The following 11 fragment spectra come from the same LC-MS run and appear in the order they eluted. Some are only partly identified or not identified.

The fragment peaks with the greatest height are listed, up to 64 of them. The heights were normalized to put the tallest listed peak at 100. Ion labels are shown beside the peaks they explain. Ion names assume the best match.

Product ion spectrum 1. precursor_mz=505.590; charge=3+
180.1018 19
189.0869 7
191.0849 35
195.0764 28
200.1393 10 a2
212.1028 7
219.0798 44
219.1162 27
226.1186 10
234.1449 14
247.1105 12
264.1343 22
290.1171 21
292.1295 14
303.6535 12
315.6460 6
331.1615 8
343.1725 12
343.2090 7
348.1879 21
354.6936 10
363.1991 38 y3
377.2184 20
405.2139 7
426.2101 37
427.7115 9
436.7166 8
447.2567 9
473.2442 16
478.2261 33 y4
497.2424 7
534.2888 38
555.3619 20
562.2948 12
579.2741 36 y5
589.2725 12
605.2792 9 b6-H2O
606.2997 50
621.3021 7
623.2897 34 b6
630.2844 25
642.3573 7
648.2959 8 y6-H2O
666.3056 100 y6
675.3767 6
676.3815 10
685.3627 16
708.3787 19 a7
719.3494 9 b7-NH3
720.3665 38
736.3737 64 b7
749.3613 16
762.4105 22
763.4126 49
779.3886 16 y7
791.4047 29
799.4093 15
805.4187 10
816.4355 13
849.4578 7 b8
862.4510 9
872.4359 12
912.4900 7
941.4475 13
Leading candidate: NLNHSGIISTDTSR (high, 90%)
Calculated mass: 1513.7485 Da; Observed mass: 1513.748 Da; Order not fixed by the main ion series: N1-G6, T12-R14
Likely also present: M(ox)AAWSVNSK (2+, m/z 505.24): b2 219.0798, y2 234.1449, b3 290.1171, y3 348.1879, y4 447.2567, y5 534.2888, y6 720.3665, y7 791.4047

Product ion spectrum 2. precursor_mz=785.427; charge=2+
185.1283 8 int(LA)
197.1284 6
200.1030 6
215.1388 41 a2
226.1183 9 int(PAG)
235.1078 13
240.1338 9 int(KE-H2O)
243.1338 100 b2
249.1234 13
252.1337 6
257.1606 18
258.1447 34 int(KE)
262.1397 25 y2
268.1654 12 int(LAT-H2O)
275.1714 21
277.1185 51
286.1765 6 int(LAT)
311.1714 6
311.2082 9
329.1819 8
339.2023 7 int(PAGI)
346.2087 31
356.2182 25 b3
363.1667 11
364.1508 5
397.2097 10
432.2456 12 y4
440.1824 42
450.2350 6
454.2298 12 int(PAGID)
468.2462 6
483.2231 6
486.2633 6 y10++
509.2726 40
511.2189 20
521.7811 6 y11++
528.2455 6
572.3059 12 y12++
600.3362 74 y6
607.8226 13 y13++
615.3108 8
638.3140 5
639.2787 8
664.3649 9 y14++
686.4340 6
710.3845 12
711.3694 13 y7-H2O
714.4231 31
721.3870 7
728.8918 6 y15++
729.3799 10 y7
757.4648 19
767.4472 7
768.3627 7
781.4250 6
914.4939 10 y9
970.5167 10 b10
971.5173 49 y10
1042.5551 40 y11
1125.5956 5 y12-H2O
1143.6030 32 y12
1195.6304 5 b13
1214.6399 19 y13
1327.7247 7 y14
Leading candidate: LELATAGGKEPAGIDK (very high, 99%)
Calculated mass: 1568.8410 Da; Observed mass: 1568.839 Da; Order not fixed by the main ion series: G8-K9, P11-A12, D15-K16

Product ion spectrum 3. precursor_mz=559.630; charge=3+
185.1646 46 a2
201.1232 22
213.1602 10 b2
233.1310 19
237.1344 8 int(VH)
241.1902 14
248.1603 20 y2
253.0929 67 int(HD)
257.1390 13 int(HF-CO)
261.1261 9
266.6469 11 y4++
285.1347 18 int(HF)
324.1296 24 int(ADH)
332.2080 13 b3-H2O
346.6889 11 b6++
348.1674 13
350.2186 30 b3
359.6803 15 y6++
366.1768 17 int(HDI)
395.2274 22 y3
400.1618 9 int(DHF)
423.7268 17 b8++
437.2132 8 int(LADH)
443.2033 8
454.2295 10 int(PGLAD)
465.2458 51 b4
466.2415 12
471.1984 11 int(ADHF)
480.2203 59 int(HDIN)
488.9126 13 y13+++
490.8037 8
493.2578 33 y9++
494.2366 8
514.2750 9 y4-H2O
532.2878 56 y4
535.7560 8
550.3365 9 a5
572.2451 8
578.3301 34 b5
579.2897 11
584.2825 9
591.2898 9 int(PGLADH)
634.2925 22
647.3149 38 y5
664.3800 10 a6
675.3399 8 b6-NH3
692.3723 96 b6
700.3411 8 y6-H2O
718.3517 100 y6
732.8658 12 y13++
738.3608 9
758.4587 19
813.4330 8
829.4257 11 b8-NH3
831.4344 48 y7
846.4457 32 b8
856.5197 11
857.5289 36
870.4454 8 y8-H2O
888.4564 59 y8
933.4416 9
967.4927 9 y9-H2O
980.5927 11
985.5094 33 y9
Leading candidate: LVHDINPGLADHFTK (very high, 99%)
Calculated mass: 1675.8682 Da; Observed mass: 1675.868 Da; Order not fixed by the main ion series: L1-V2, T14-K15

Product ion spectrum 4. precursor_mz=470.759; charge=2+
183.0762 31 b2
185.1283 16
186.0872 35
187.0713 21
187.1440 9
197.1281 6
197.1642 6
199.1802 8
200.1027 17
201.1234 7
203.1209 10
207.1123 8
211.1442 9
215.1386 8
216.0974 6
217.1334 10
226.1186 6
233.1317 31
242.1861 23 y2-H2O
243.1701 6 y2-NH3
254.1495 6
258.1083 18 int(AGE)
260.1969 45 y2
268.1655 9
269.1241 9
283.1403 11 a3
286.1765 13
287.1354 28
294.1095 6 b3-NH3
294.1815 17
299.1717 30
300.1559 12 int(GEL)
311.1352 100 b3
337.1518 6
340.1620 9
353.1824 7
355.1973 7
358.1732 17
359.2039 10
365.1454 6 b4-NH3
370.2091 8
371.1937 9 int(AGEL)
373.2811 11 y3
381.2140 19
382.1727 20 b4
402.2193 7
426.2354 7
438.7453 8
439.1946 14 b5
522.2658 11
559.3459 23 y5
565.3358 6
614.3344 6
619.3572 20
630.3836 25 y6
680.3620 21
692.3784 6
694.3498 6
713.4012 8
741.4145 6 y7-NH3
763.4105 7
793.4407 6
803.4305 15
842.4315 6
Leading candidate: (pyro)-QAQAGELKL (very high, 99%)
Calculated mass: 939.5025 Da; Observed mass: 939.503 Da; Order not fixed by the main ion series: Q1-A2, K8-L9

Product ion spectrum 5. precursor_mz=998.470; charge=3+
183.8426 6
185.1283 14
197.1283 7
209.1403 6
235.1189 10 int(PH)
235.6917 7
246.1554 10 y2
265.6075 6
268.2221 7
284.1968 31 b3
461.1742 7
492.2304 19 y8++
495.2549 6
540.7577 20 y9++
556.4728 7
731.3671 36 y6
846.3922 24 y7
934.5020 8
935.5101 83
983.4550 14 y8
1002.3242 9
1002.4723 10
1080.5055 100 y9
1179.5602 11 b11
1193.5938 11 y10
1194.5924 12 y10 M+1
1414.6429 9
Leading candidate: GIIYDKEDGSTYTEVEIPHDLENEAR (high, 90%)
Calculated mass: 2992.3938 Da; Observed mass: 2992.388 Da; Order not fixed by the main ion series: G1-I3, Y4-T11, Y12-E16, L21-E24, A25-R26

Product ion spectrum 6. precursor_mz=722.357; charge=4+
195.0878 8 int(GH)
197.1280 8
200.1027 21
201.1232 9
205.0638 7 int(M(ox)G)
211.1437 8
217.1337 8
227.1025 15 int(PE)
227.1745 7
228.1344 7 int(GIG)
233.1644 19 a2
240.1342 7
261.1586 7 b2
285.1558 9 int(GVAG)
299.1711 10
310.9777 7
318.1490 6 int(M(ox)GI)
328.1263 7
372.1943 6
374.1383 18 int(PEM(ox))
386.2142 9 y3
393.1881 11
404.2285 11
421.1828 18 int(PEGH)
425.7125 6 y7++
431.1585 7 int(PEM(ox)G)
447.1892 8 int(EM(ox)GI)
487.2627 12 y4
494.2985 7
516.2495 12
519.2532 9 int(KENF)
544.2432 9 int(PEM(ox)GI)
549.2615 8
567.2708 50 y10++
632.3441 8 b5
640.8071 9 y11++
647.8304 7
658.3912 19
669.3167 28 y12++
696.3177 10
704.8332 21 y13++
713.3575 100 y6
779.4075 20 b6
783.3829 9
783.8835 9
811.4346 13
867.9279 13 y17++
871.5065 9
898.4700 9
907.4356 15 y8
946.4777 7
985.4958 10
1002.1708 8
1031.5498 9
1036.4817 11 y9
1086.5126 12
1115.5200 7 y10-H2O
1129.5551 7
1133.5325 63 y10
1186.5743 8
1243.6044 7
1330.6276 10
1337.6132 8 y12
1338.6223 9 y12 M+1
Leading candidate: FIKENFPEM(ox)GIGVAGFPEGHPETPNR (high, 90%)
Calculated mass: 2885.3807 Da; Observed mass: 2885.399 Da; Order not fixed by the main ion series: F1-I2, K3-N5, P7-M9, G10-V13, P21-E22, P24-R26

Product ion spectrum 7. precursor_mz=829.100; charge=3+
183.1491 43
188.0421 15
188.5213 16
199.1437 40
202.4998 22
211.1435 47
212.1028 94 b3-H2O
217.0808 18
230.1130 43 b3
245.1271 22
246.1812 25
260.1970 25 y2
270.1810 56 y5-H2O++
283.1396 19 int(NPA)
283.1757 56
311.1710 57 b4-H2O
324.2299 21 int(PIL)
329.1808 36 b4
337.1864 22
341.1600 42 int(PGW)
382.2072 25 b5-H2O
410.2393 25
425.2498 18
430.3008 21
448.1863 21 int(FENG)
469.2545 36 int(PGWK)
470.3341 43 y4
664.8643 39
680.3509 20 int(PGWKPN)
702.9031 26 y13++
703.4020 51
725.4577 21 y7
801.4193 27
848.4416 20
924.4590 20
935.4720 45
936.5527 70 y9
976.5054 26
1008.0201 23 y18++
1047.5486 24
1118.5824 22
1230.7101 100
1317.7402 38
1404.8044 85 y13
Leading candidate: AGTVAAFENGYPGWKPNPASPILK (high, 90%)
Calculated mass: 2484.2801 Da; Observed mass: 2484.278 Da; Order not fixed by the main ion series: A1-T3, F7-Y11, P12-K15, P16-N17, P18-S20, P21-I22, L23-K24

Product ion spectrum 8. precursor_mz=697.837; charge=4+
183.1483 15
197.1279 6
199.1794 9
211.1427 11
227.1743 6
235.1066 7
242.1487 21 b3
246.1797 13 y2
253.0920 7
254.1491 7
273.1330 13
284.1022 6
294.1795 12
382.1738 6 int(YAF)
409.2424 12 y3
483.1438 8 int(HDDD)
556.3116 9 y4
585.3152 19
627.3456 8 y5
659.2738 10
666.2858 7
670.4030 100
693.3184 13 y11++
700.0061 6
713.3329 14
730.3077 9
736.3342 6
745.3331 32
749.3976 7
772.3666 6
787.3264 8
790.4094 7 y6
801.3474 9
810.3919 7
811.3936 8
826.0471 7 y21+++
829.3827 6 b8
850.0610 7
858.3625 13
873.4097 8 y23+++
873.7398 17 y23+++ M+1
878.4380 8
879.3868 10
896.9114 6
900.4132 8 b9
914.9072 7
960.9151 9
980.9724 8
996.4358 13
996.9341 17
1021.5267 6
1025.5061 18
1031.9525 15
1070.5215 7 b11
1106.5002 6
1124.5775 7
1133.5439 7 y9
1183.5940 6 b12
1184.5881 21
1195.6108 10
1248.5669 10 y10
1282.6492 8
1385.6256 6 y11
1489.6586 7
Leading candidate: GLAAYTDHAAVLGYHDDDIYAFYVK (very high, 99%)
Calculated mass: 2787.3180 Da; Observed mass: 2787.319 Da; Order not fixed by the main ion series: G1-L2, Y5-H8, A10-V11, G13-Y14, D17-I19, V24-K25

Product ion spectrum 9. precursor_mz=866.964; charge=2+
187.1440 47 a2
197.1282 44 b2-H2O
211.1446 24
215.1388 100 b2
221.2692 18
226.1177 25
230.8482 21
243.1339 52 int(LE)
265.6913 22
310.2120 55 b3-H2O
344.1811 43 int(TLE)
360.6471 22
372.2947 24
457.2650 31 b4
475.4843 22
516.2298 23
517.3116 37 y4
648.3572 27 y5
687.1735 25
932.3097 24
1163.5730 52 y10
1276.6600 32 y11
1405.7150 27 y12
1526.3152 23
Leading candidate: ITLEISDEALMWLAK (high, 90%)
Calculated mass: 1731.9117 Da; Observed mass: 1731.913 Da; Order not fixed by the main ion series: I1-T2, S6-L10, W12-K15

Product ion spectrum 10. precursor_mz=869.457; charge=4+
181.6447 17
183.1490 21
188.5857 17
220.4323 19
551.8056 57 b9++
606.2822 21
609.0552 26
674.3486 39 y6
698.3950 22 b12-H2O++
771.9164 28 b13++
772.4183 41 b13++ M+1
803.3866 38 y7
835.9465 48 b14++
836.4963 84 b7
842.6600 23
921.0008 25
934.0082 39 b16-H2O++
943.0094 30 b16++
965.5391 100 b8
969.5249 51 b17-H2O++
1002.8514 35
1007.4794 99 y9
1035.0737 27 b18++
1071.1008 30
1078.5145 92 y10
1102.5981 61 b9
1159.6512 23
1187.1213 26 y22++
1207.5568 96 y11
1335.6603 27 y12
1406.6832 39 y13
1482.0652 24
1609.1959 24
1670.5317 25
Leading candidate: RIQIPLDEHPTIEQLTALAKEAGFEGEIAER (high, 90%)
Calculated mass: 3473.8154 Da; Observed mass: 3473.799 Da; Order not fixed by the main ion series: R1-D7, P10-E13, L15-T16, A17-L18, G23-F24, G26-R31

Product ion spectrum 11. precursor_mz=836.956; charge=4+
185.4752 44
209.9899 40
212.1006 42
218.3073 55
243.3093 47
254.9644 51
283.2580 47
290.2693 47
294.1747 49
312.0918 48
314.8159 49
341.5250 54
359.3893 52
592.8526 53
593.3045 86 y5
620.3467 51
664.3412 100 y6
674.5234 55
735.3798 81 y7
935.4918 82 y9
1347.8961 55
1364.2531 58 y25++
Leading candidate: FSANPTPQFASIIKRPVDLVLDSLAASAPYR (low, 60%)
Observed mass: 3343.795 Da

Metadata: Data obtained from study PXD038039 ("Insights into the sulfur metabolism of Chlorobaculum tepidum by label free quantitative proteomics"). This sample is of Chlorobaculum tepidum TLS origin. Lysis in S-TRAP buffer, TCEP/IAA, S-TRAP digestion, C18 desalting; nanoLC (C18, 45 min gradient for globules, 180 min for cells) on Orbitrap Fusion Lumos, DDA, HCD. Sample conditions: material: whole cell lysate; time: 40 hours post incubation. The proteins had been digested by trypsin. Frag. method: HCD.